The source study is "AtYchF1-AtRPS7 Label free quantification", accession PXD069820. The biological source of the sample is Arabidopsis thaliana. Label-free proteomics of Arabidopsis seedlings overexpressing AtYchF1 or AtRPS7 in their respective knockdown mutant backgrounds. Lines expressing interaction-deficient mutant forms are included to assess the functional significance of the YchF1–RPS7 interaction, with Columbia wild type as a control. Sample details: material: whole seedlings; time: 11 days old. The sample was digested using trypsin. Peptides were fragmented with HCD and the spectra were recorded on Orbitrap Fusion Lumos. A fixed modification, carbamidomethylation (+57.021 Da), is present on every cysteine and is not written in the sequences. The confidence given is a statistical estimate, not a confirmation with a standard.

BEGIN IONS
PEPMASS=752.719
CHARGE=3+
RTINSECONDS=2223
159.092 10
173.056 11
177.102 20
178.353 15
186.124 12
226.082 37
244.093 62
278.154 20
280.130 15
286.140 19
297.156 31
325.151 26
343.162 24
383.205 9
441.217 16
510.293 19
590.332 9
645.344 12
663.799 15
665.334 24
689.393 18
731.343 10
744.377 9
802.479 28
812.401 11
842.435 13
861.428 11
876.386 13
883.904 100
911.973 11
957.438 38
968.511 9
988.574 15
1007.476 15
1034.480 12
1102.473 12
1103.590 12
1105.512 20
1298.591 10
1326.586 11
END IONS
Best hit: GFTQTFEINHLNGEHVVSVK
Probability: 60%
Not ruled out: n/a
Neutral mass: 2255.135 Da
Assignments:
* 278.154 = a(3)
* 177.102 = a(2)
* 911.973 = y(16)^2
* 968.511 = y(9)